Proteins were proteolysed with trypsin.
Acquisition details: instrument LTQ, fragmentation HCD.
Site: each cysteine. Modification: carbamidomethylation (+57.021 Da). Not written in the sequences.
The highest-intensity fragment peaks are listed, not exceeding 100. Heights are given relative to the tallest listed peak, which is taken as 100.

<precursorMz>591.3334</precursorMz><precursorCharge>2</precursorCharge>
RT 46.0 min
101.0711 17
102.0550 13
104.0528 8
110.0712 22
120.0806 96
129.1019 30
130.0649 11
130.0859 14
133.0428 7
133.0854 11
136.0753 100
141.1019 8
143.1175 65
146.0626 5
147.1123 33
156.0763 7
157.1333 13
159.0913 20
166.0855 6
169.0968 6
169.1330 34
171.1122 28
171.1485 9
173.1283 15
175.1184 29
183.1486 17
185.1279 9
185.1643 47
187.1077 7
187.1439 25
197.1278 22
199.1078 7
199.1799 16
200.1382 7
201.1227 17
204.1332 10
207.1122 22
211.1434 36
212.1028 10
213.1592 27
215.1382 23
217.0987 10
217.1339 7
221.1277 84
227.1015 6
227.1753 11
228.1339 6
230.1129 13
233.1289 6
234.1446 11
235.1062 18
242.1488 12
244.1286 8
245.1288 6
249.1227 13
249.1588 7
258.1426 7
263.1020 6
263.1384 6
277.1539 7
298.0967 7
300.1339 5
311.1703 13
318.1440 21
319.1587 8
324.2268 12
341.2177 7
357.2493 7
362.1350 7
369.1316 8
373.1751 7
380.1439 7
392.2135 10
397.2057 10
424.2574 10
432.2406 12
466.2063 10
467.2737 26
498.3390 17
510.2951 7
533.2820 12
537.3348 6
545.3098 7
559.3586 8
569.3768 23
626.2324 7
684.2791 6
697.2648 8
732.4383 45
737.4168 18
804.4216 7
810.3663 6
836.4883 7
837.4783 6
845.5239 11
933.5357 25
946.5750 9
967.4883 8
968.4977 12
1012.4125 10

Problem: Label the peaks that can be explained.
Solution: 136.08: imm(Y) | 120.08: imm(F) | 221.13: a2 | 147.11: y1 | 129.10: y1-18 | 467.27: y8(2+) | 933.54: y8 | 737.42: y6 | 130.09: y1-17 | 311.17: internal PVN | 249.12: b2 | 234.14: y2 | 424.26: internal PVNI | 397.21: y3 | 510.30: y4 | 341.22: internal NIL | 836.49: y7 | 537.33: internal PVNIL

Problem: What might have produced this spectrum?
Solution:
1) TFPVNILYSK - 0.99

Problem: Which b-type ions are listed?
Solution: b2.

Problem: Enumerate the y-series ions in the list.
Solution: y1, y2, y3, y4, y6, y7 and y8.

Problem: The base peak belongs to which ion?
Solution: It is imm(Y) at m/z 136.0753: the immonium ion of tyrosine.

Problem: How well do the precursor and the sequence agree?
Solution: Error +2.6 ppm vs. calculated m/z 591.3319.